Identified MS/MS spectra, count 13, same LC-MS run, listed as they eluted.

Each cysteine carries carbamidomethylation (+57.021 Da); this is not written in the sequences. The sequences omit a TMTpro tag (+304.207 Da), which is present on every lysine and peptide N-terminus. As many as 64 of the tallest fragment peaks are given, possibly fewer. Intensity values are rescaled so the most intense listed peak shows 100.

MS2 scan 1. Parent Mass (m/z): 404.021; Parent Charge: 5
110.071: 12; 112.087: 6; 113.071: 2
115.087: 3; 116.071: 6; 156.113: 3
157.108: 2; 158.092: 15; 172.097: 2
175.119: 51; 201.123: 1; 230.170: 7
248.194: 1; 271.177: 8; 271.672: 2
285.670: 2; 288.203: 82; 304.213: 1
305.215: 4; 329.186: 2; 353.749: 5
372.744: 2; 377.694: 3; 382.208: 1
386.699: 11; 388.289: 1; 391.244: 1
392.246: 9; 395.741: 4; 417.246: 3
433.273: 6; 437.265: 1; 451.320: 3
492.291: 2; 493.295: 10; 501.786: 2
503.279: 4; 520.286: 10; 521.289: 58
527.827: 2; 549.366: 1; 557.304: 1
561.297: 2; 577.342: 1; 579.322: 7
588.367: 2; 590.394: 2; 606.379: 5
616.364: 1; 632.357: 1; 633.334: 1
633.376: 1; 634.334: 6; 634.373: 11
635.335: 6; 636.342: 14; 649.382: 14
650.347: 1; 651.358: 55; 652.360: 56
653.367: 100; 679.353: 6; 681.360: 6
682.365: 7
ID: QHSDLEEEHRK
Match probability: 0.90
Explained intensity: 9%
Precursor neutral mass: 2015.069 Da
Identified fragments:
immonium H: 110.071
immonium R-NH3: 112.087
b2++: 285.670
y2++: 304.213
intact tag: 305.215
b3++: 329.186
y3++: 372.744
b4-H2O++: 377.694
b4++: 386.699
b1: 433.273
y4++: 437.265
y1: 451.320
y5++: 501.786
y6-H2O++: 557.304
y2-NH3: 590.394

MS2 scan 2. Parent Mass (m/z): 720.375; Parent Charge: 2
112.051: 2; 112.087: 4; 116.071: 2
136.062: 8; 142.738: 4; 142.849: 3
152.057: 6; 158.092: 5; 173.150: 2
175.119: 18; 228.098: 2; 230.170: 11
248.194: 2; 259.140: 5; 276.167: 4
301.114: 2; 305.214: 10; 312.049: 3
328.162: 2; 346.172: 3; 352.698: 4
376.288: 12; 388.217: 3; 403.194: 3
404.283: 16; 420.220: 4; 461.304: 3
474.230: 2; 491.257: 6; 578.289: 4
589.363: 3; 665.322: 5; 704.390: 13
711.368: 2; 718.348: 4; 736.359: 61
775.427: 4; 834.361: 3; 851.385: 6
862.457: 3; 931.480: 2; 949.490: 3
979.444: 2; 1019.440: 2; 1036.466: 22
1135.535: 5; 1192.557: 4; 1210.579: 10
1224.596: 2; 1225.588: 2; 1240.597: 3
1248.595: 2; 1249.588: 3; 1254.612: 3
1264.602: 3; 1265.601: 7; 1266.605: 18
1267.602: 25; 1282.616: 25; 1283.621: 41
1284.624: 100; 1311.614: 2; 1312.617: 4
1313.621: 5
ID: VGQDASSAGSTR
Match probability: 0.99
Explained intensity: 44%
Precursor neutral mass: 1438.735 Da
Identified fragments:
immonium R-NH3: 112.087
y1-NH3: 158.092
y1: 175.119
y2-NH3: 259.140
y2: 276.167
internal GQD: 301.114
intact tag: 305.214
y3-NH3: 346.172
a1: 376.288
y4-NH3: 403.194
b1: 404.283
y4: 420.220
b2: 461.304
y5-NH3: 474.230
y5: 491.257
y6: 578.289
b3: 589.363
y7: 665.322
b4: 704.390
p-H2O++: 711.368
y8-H2O: 718.348
y8: 736.359
b5: 775.427
y9-NH3: 834.361
y9: 851.385
b6: 862.457
b7-H2O: 931.480
b7: 949.490
y10: 979.444
y11-NH3: 1019.440
y11: 1036.466
b11-NH3: 1248.595
b11-NH3 13C: 1249.588

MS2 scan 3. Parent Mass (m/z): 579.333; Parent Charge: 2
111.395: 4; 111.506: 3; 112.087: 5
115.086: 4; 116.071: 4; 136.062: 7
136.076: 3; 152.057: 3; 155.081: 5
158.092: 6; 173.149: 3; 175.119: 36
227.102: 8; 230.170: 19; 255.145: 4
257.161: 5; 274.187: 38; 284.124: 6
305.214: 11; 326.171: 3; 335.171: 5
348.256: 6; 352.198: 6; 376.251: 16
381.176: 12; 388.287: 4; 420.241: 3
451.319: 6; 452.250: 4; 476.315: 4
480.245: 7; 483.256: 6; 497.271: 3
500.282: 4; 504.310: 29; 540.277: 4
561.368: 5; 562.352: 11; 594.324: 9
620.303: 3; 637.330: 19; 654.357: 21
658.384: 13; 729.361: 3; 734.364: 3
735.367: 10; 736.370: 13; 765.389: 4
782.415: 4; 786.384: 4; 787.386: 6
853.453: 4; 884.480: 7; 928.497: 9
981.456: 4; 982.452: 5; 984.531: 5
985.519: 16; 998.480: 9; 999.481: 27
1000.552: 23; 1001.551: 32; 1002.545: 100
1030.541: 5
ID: AQPGPEVR
Match probability: 0.99
Explained intensity: 40%
Precursor neutral mass: 1156.651 Da
Identified fragments:
immonium R-NH3: 112.087
y1-NH3: 158.092
y1: 175.119
y2-NH3: 257.161
y2: 274.187
internal GPE: 284.124
intact tag: 305.214
internal PEV: 326.171
a1: 348.256
b1: 376.251
internal PGPE: 381.176
a2: 476.315
internal PGPEV: 480.245
y4-NH3: 483.256
y4: 500.282
b2: 504.310
y5-NH3: 540.277
y6-NH3: 637.330
y6: 654.357
b4: 658.384
y7-NH3: 765.389
y7: 782.415
b6: 884.480

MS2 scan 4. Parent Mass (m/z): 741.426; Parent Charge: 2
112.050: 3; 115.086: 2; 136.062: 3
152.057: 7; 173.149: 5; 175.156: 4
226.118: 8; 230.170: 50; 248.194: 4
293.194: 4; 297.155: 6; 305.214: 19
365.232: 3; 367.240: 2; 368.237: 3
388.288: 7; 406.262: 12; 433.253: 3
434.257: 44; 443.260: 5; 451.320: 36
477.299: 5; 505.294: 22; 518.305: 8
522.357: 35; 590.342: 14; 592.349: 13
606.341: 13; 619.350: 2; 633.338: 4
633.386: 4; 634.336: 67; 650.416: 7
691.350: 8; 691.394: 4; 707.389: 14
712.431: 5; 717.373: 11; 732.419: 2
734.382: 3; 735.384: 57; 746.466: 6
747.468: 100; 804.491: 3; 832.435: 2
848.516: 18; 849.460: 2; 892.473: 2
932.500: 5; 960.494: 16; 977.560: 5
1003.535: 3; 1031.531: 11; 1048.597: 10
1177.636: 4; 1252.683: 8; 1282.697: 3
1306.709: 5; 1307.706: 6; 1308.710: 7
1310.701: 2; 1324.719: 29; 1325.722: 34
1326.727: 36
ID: EAETPQAK
Match probability: 0.99
Explained intensity: 63%
Precursor neutral mass: 1480.837 Da
Identified fragments:
internal PQ: 226.118
internal PQA: 297.155
intact tag: 305.214
a1: 406.262
b1: 434.257
y1: 451.320
a2: 477.299
b2: 505.294
y2: 522.357
a3: 606.341
y3-NH3: 633.386
b3: 634.336
y3: 650.416
a4: 707.389
b4-H2O: 717.373
p-H2O++: 732.419
b4: 735.384
y4: 747.468
b5: 832.435
y5: 848.516
a6: 932.500
b6: 960.494
y6: 977.560
a7: 1003.535
b7: 1031.531
y7: 1048.597

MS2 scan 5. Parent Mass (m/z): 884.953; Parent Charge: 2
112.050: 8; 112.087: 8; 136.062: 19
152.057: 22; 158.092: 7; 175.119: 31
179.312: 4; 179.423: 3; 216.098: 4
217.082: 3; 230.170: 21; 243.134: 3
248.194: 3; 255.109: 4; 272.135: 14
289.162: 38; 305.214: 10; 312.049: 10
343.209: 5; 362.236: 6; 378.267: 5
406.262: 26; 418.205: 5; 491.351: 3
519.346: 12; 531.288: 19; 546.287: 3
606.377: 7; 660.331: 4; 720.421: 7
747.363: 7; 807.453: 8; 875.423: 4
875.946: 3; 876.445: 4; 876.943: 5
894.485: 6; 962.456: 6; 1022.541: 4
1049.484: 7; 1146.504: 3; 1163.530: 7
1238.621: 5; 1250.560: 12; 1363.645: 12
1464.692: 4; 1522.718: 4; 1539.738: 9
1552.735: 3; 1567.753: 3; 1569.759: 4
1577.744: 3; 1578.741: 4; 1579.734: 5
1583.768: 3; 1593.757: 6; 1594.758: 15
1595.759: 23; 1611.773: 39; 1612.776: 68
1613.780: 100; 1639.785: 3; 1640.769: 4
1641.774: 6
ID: TLSNSSQSELENR
Match probability: 0.99
Explained intensity: 41%
Precursor neutral mass: 1767.891 Da
Identified fragments:
immonium R-NH3: 112.087
y1-NH3: 158.092
y1: 175.119
y2-NH3: 272.135
y2: 289.162
intact tag: 305.214
a1: 378.267
b1: 406.262
y3: 418.205
a2: 491.351
b2: 519.346
y4: 531.288
b3: 606.377
y5: 660.331
b4: 720.421
y6: 747.363
b5: 807.453
y7: 875.423
p-H2O++: 875.946
p-NH3++: 876.445
p-NH3++ 13C: 876.943
b6: 894.485
y8: 962.456
b7: 1022.541
y9: 1049.484
y10-NH3: 1146.504
y10: 1163.530
b9: 1238.621
y11: 1250.560
y12: 1363.645

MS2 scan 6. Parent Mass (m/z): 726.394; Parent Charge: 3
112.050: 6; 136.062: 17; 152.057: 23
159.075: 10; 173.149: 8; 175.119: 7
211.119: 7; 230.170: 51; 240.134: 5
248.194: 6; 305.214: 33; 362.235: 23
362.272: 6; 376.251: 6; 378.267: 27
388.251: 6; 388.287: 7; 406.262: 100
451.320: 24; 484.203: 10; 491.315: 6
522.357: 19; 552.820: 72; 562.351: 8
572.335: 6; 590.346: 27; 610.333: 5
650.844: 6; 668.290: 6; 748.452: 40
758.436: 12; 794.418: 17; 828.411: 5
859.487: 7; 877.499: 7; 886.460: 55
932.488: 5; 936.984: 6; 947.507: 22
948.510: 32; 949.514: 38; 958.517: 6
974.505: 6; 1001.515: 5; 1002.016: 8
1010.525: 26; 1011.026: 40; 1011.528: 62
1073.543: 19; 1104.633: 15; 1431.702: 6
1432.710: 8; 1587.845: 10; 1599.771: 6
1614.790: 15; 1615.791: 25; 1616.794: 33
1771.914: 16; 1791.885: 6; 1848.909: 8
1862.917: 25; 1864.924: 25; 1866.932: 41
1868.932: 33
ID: TPSPAAEDAREPEAK
Match probability: 0.99
Explained intensity: 44%
Precursor neutral mass: 2176.160 Da
Identified fragments:
internal PAA: 240.134
intact tag: 305.214
a1: 378.267
b1: 406.262
y1: 451.320
internal PAAED: 484.203
y2: 522.357
y7++: 552.820
a3: 562.351
b3-H2O: 572.335
b3: 590.346
y8++: 610.333
b10++: 650.844
y4: 748.452
b5: 758.436
y12++: 794.418
b13++: 828.411
y5-H2O: 859.487
y5: 877.499
y14++: 886.460
b7: 958.517
b8: 1073.543
y7: 1104.633
y14: 1771.914

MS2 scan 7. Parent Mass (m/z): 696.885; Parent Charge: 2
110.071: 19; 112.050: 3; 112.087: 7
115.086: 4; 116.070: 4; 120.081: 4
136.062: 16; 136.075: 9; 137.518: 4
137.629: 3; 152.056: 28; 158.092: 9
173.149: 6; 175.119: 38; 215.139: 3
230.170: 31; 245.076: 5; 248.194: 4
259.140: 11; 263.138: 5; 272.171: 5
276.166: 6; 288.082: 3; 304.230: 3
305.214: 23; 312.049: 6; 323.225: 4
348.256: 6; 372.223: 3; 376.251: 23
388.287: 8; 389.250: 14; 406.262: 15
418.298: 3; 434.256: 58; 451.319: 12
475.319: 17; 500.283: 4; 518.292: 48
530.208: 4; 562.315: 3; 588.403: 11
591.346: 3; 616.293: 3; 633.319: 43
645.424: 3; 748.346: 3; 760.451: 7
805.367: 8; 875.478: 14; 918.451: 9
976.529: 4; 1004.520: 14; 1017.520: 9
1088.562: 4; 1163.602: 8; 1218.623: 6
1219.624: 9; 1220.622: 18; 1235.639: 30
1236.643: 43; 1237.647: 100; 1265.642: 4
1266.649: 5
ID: AVLGDDEITR
Match probability: 0.99
Explained intensity: 41%
Precursor neutral mass: 1391.755 Da
Identified fragments:
immonium R-NH3: 112.087
y1-NH3: 158.092
y1: 175.119
y2-NH3: 259.140
y2: 276.166
internal GDD: 288.082
intact tag: 305.214
a1: 348.256
y3-NH3: 372.223
b1: 376.251
y3: 389.250
b2: 475.319
y4-H2O: 500.283
y4: 518.292
b3: 588.403
y5-NH3: 616.293
y5: 633.319
b4: 645.424
y6: 748.346
b5: 760.451
y7: 805.367
b6: 875.478
y8: 918.451
a7: 976.529
b7: 1004.520
y9: 1017.520

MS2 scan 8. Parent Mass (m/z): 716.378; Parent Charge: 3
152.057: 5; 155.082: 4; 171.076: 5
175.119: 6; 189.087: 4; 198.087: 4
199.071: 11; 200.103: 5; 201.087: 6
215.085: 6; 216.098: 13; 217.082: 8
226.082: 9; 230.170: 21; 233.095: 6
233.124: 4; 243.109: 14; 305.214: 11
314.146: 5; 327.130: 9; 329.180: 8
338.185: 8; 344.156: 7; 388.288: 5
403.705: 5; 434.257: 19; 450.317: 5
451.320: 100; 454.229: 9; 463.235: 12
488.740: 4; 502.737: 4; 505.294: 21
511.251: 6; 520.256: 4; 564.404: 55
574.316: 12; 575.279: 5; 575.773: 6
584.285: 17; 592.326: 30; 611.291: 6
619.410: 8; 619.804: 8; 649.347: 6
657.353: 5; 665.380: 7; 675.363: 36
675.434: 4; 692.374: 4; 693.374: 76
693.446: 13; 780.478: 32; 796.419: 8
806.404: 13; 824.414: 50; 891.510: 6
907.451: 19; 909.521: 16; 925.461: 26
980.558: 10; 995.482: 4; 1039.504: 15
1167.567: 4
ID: EASTMTNQAESEIK
Match probability: 0.99
Explained intensity: 77%
Precursor neutral mass: 2146.112 Da
Identified fragments:
internal ST-H2O: 171.076
internal ST: 189.087
internal TN-H2O: 198.087
internal ES-H2O: 199.071
internal QA: 200.103
internal AE: 201.087
internal TM-H2O: 215.085
internal TN: 216.098
internal ES: 217.082
internal TM: 233.095
internal NQ: 243.109
intact tag: 305.214
internal NQA: 314.146
internal TNQ: 344.156
b1: 434.257
y1: 451.320
b2: 505.294
y2: 564.404
b3-H2O: 574.316
b3: 592.326
a4: 665.380
b4-H2O: 675.363
y3-H2O: 675.434
b4: 693.374
y3: 693.446
y4: 780.478
a5: 796.419
b5-H2O: 806.404
b5: 824.414
y5-H2O: 891.510
b6-H2O: 907.451
y5: 909.521
b6: 925.461
y6: 980.558
b7: 1039.504
b8: 1167.567

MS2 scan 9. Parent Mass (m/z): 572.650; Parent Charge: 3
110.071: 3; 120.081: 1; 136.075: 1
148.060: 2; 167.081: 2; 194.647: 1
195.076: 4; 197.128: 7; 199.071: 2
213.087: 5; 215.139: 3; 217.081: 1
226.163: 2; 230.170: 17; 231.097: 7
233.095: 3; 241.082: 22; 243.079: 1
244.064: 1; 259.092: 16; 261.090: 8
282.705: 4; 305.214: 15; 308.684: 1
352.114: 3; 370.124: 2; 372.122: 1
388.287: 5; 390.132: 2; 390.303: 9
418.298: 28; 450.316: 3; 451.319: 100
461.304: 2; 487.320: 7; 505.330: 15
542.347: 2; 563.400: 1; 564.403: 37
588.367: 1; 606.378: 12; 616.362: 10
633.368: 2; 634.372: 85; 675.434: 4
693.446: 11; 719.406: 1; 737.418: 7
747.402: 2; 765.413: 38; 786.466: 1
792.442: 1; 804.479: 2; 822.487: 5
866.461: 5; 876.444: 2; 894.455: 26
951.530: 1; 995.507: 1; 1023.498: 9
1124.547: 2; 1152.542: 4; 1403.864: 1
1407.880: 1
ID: ISEMEEELK
Match probability: 0.99
Explained intensity: 87%
Precursor neutral mass: 1714.928 Da
Identified fragments:
internal SE-H2O: 199.071
internal SE: 217.081
y1++: 226.163
internal EE-CO: 231.097
internal EM-CO: 233.095
internal EE-H2O: 241.082
internal EM-H2O: 243.079
internal EE: 259.092
internal EM: 261.090
y2++: 282.705
intact tag: 305.214
internal EME-H2O: 372.122
internal EME: 390.132
a1: 390.303
b1: 418.298
y1: 451.319
b2-H2O: 487.320
b2: 505.330
y2: 564.403
a3: 606.378
b3-H2O: 616.362
b3: 634.372
y3-H2O: 675.434
y3: 693.446
a4: 737.418
b4-H2O: 747.402
b4: 765.413
y4-H2O: 804.479
y4: 822.487
a5: 866.461
b5-H2O: 876.444
b5: 894.455
y5: 951.530
a6: 995.507
b6: 1023.498
a7: 1124.547
b7: 1152.542

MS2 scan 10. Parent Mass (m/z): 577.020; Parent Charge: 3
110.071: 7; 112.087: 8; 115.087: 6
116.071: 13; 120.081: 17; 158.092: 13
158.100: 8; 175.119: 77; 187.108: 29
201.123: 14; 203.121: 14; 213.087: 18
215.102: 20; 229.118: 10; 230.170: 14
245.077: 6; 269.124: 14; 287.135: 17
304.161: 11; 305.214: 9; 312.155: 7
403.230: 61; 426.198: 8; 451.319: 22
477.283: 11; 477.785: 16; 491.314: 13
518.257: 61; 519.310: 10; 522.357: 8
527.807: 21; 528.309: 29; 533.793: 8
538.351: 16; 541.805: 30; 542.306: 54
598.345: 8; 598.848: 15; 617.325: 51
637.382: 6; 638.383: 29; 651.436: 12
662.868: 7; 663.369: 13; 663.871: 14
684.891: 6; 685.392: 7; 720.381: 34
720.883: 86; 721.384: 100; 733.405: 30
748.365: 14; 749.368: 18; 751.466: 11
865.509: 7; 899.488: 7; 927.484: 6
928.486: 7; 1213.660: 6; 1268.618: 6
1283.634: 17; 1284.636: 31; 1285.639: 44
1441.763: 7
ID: SVFINNVLSK
Match probability: 0.90
Explained intensity: 10%
Precursor neutral mass: 1728.038 Da
Identified fragments:
immonium F: 120.081
intact tag: 305.214
y1: 451.319
b2: 491.314
y2: 538.351
b3: 638.383
y3: 651.436
b4: 751.466
b5: 865.509
Apparently also in the isolation window: HRLQNEIEDLMVDVER, 4+, precursor 575.80. Ions: y1 175.119, y2 304.161, y3 403.230, y4 518.257, y5 617.325, y6 748.365

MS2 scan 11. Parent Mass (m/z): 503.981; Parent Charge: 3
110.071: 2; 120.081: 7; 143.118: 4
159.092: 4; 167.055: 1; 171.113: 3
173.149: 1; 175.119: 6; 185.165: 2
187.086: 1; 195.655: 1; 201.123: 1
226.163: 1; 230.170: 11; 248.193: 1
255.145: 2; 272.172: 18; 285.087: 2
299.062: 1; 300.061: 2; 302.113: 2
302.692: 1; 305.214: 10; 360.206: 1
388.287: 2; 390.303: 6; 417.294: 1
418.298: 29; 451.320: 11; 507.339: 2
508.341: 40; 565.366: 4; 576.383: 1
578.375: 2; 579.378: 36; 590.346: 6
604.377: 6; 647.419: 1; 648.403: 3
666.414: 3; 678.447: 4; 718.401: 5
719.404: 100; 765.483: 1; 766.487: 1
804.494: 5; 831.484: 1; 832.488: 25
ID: LWDLVAGK
Match probability: 0.99
Explained intensity: 75%
Precursor neutral mass: 1508.921 Da
Identified fragments:
internal VA-CO: 143.118
immonium W: 159.092
internal VA: 171.113
y1++: 226.163
internal WD: 302.113
intact tag: 305.214
a1: 390.303
b1: 418.298
y1: 451.320
y2: 508.341
a2: 576.383
y3: 579.378
b2: 604.377
y4: 678.447
b3: 719.404
a4: 804.494
b4: 832.488

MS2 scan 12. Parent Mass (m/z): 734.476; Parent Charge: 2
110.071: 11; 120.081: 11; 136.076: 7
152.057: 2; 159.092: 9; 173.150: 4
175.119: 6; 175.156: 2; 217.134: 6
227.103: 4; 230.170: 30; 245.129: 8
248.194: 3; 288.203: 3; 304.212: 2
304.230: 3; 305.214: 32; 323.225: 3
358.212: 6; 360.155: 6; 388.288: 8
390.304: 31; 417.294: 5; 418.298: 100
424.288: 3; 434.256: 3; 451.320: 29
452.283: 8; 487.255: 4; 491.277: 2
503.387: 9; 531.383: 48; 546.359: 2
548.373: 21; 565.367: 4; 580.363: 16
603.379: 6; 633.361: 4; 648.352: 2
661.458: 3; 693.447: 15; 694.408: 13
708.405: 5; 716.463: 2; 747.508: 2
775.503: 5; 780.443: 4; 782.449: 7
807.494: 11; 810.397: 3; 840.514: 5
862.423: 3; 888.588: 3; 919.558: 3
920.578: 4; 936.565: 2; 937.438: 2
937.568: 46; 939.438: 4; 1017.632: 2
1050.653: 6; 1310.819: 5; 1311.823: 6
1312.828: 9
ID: LIPFLEK
Match probability: 0.99
Explained intensity: 61%
Precursor neutral mass: 1466.937 Da
Identified fragments:
immonium F: 120.081
internal PF-CO: 217.134
internal PF: 245.129
intact tag: 305.214
internal IPF: 358.212
a1: 390.304
b1: 418.298
y1: 451.320
internal PFLE: 487.255
a2: 503.387
b2: 531.383
y2: 580.363
y3: 693.447
a4: 747.508
b4: 775.503
y4: 840.514
b5: 888.588
y5-H2O: 919.558
y5: 937.568
b6: 1017.632
y6: 1050.653

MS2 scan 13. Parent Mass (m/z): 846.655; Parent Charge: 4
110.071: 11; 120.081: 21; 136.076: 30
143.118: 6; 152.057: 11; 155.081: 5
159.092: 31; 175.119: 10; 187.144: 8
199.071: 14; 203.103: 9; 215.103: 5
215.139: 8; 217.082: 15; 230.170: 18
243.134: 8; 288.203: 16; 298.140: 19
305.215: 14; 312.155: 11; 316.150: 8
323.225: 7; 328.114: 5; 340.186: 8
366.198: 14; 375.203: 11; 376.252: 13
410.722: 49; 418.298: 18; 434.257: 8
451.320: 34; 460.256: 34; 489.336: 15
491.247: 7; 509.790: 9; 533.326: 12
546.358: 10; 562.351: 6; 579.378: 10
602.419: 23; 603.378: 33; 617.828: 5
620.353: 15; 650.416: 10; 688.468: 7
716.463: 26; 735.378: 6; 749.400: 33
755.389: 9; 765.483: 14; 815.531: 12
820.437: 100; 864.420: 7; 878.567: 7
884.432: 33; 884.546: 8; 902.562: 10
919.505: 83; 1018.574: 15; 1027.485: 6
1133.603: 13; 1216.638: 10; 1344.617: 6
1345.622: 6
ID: TFSDEPLEAGMIVTDEPGYYEDGAFGIR
Match probability: 0.90
Explained intensity: 17%
Precursor neutral mass: 3382.591 Da
Identified fragments:
immonium F: 120.081
immonium Y: 136.076
y1: 175.119
y2: 288.203
intact tag: 305.215
y6: 620.353
y7: 735.378
b4: 755.389
y8: 864.420
b5: 884.432
y9: 1027.485
y12: 1344.617
y12 13C: 1345.622

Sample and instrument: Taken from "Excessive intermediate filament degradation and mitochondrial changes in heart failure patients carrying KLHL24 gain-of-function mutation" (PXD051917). Sample: Homo sapiens. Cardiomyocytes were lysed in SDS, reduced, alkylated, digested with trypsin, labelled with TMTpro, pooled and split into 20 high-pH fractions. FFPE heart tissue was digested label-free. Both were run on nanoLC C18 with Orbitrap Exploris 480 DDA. Peptides were produced with trypsin as the protease. Spectra were acquired by HCD fragmentation; the instrument was Orbitrap Exploris 480.